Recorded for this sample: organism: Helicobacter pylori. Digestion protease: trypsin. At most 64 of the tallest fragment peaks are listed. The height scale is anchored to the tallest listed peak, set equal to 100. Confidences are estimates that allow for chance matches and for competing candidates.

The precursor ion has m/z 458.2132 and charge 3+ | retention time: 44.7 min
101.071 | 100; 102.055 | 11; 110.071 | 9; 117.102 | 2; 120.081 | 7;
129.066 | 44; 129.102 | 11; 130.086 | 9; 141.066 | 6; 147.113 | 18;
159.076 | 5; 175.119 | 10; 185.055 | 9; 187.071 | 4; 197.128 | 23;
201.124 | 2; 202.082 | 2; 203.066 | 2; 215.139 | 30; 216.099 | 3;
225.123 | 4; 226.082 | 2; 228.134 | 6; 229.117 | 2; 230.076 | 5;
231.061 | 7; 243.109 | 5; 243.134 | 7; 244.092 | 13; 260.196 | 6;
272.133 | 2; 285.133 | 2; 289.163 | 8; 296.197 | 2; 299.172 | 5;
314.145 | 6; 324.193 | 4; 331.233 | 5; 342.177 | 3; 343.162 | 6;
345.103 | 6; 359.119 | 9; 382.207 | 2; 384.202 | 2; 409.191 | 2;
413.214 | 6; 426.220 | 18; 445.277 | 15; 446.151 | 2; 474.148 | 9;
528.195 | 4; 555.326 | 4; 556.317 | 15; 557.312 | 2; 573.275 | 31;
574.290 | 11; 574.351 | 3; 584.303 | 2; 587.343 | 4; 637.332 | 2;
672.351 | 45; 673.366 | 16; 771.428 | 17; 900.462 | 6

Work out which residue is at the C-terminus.
Arginine, symbol R.

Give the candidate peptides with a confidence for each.
GADDNEVVFHNR
Confidence: almost certain, 99%
Could also be: n/a

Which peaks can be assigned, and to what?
{"a2": 101.07, "imm E": 102.06, "imm H": 110.07, "imm F": 120.08, "b2": 129.07, "internal AD-CO": 159.08, "y1": 175.12, "internal AD": 187.07, "internal EV-CO": 201.12, "internal DN-CO": 202.08, "internal DD-CO": 203.07, "a3": 216.10, "b3-H2O": 226.08, "internal EV": 229.12, "internal DN": 230.08, "internal DD": 231.06, "b3": 244.09, "y2-NH3": 272.13, "internal FH": 285.13, "y2": 289.16, "internal NEV": 343.16, "internal DDN": 345.10, "b4": 359.12, "internal VFH": 384.20, "y3-NH3": 409.19, "y3": 426.22, "internal DDNE": 474.15, "y5": 672.35, "y6": 771.43, "y7": 900.46}